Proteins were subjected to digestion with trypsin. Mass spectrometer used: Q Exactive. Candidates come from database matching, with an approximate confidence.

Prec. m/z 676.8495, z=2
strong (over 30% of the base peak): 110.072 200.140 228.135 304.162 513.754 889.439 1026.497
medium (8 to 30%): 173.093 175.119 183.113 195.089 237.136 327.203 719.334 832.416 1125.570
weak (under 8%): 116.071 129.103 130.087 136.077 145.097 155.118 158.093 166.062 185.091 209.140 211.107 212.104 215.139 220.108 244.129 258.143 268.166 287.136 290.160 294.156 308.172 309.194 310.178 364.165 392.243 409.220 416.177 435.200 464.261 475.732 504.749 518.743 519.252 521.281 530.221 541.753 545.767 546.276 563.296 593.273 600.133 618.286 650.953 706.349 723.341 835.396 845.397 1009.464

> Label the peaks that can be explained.
110.072	immonium H
145.097	int. TA-CO
158.093	y1-NH3
173.093	int. TA
175.119	y1
195.089	int. HG
200.140	a2
209.140	int. VH-CO
211.107	b2-NH3
215.139	int. LT
228.135	b2
237.136	int. VH
287.136	y2-NH3
294.156	int. VHG
304.162	y2
308.172	int. HGL
309.194	b3-H2O
310.178	b3-NH3
327.203	b3
409.220	int. HGLT
416.177	y3-NH3
464.261	b4
504.749	y9-H2O++
513.754	y9++
521.281	b5
530.221	y4-NH3
618.286	y5
719.334	y6
832.416	y7
889.439	y8
1009.464	y9-NH3
1026.497	y9
1125.570	y10

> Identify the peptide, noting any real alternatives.
NLVHGLTANEER, 99%